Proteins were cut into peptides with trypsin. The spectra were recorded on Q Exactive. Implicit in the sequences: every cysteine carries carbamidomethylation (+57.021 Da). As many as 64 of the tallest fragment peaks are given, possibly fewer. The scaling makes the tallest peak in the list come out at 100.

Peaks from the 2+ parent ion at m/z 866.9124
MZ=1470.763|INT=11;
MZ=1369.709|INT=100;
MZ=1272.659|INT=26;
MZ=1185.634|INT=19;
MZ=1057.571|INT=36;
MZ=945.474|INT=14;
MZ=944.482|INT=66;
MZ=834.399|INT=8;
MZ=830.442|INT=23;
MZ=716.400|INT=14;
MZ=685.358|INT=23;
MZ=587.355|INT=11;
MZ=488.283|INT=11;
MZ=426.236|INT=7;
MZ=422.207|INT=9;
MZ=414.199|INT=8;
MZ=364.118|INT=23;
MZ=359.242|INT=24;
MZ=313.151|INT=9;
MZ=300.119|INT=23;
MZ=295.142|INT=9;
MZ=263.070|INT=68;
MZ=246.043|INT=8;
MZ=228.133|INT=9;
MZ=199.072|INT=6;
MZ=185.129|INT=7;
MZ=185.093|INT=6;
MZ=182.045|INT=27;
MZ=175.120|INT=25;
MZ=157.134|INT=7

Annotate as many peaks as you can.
{"internal AI-28": 157.134, "y1": 175.120, "internal PS": 185.093, "internal AI": 185.129, "b2-64": 199.072, "internal LN": 228.133, "b2": 263.070, "internal PSQ-18": 295.142, "b3-64": 300.119, "internal PSQ": 313.151, "y3": 359.242, "b3": 364.118, "internal TPSQ": 414.199, "internal PSQL": 426.236, "y4": 488.283, "y5": 587.355, "y12^2": 685.358, "y6": 716.400, "y7": 830.442, "y8": 944.482, "y9": 1057.571, "y10": 1185.634, "y11": 1272.659, "y12": 1369.709, "y13": 1470.763}

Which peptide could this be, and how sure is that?
DM(ox)TPSQLNNEVEAIR
Posterior probability: 99%

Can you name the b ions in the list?
b2 and b3.

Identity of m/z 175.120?
It is y1 at m/z 175.120: the last residue (R), charge 1+.

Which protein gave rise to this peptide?
MSP domain-containing protein (THAPSDRAFT_21060, B8BSB8, Thalassiosira pseudonana), residues 218 to 232.